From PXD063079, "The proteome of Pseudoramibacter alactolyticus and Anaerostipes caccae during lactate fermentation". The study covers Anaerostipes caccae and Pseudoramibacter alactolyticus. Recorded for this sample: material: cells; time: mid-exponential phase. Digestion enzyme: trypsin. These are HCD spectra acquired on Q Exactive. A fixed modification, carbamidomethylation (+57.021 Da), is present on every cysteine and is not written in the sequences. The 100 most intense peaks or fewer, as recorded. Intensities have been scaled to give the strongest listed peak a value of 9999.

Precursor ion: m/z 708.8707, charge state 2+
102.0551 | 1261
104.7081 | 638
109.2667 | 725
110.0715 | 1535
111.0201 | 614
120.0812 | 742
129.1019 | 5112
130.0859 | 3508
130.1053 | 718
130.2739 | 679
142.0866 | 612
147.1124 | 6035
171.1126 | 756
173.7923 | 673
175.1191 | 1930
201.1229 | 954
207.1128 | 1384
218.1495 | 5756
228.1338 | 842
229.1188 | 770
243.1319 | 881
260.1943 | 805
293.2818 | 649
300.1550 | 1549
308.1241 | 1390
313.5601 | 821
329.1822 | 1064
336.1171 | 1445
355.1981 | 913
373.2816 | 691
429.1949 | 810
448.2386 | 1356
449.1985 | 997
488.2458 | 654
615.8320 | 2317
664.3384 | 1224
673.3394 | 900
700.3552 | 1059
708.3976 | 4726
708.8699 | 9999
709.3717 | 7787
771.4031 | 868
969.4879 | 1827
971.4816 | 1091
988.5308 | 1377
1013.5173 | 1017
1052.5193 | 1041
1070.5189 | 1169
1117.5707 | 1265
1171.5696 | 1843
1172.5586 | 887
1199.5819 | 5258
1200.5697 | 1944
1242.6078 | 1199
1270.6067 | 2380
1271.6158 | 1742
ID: ADLEALRAETEAK (99%)
Modified residues: none
Calculated monoisotopic mass: 1415.7256 Da
Precursor mass error: +0.9 ppm
Bond coverage: 8 of 12
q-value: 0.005
From protein: Putative cell envelope integrity inner membrane protein TolA (HMP0721_1719, E6MI14)
Position in protein: 163-175
Species: Pseudoramibacter alactolyticus
Observed mass: 1415.727 Da
Fragment annotation: 102.0551 Imm-E; 129.1019 y(1)-H2O; 130.0859 y(1)-NH3; 130.1053 y(1)-H2O+i; 147.1124 y(1); 201.1229 y(2)-NH3; 218.1495 y(2); 243.1319 int. LE; 300.1550 b(3); 329.1822 y(3)-H2O; 429.1949 b(4); 448.2386 y(4); 615.8320 y(11)^2; 664.3384 y(12)-H2O^2; 673.3394 y(12)^2; 700.3552 prec-NH3^2; 969.4879 b(9); 988.5308 y(9); 1052.5193 b(10)-H2O; 1070.5189 b(10); 1117.5707 y(10); 1199.5819 b(11); 1270.6067 b(12); 1271.6158 b(12)+i